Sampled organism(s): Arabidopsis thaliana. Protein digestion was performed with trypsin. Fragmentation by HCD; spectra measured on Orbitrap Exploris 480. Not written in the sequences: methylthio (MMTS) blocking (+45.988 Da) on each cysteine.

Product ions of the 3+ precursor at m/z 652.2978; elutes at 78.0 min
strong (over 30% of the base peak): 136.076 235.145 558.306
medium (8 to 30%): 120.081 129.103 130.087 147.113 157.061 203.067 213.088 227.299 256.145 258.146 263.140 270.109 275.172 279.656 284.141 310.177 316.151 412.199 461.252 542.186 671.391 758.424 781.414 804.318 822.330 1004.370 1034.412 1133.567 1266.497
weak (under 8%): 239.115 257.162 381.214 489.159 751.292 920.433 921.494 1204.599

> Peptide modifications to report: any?
Negative.

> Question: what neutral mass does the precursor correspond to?
M = (m/z − 1.00728) × 3 = 1953.872 Da.

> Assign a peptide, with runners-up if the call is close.
#1 VYCTHTAPDYSLPWQK (confident, 99%)

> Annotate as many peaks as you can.
136.08  immonium Y
558.31  y4
235.15  a2
147.11  y1
129.10  y1-H2O
412.20  internal-PWQ
1034.41  b9
1133.57  y9
758.42  y6
213.09  internal-PD
130.09  y1-NH3
258.15  y2-NH3
822.33  b7
284.14  internal-PW
275.17  y2
1266.50  b11-H2O
263.14  b2
671.39  y5
256.15  internal-PW-CO
461.25  y3
804.32  b7-H2O
279.66  y4²⁺
239.12  internal-TH
1204.60  y10
921.49  y7
257.16  y2-H2O
751.29  b6
489.16  internal-CTHT

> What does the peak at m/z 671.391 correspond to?
That's y5 at m/z 671.391, in other words the last 5 residues (LPWQK), charge 1+.

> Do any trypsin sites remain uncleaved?
Count: 0.